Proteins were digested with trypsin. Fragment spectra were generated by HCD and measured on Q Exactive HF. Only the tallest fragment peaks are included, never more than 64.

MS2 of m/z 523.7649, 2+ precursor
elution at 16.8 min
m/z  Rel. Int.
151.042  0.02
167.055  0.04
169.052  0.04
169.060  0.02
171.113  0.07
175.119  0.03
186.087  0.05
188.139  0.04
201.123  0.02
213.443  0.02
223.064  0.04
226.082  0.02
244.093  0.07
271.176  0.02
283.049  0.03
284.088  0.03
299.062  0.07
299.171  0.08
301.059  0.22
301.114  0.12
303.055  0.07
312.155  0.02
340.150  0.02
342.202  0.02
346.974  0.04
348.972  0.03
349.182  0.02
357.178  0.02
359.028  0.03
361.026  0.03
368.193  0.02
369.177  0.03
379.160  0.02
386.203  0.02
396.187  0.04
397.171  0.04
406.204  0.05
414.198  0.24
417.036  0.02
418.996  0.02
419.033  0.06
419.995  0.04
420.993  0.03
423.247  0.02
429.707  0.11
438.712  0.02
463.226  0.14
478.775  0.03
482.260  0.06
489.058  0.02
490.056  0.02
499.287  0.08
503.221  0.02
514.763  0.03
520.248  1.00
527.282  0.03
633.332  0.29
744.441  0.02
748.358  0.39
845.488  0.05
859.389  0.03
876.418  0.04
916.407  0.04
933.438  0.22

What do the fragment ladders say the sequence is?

Precursor m/z = 523.7649, charge = 2+, neutral mass = 1045.515 Da.

y series, C-terminal end first, starting from the mass of water plus a proton (19.018):
y1 175.119: +156.101 = R
y3 349.182: +174.063 = perhaps S + S
y4 406.204: +57.022 = G
y5 463.226: +57.022 = G
y6 520.248: +57.022 = G
y7 633.332: +113.084 = L/I
y8 748.358: +115.026 = D
y9 876.418: +128.060 = Q
y10 933.438: +57.020 = G
Subtracting the last y ion from MH+: 113.08 = L/I

Series: b; read from: N-terminus; start: a proton (1.007):
b2 171.113: +170.106 = a gap consistent with A + V, or G + L/I
b3 299.171: +128.058 = Q
b4 414.198: +115.027 = D
b5 527.282: +113.084 = L/I

Result: LGQDLGGG<gap 174.063>R, incomplete where a mass is shown. L stands for leucine or isoleucine, which have the same mass.

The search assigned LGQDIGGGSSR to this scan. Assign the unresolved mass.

SS weighs 174.064, for the gap of 174.063.
Total: 1045.515 Da calculated, 1045.515 Da from the precursor.

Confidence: secure
Ions assigned:
b2+	171.113
y1+	175.119
internal GQ	186.087
internal QD	244.093
a3+	271.176
b3+	299.171
internal GQD	301.114
y3+	349.182
internal QDI	357.178
a4+	386.203
b4-H2O+	396.187
b4-NH3+	397.171
y4+	406.204
b4+	414.198
y9-H2O++	429.707
y9++	438.712
y5+	463.226
a5+	499.287
y6-NH3+	503.221
p-H2O++	514.763
y6+	520.248
b5+	527.282
y7+	633.332
y8+	748.358
y9-NH3+	859.389
y9+	876.418
y10-NH3+	916.407
y10+	933.438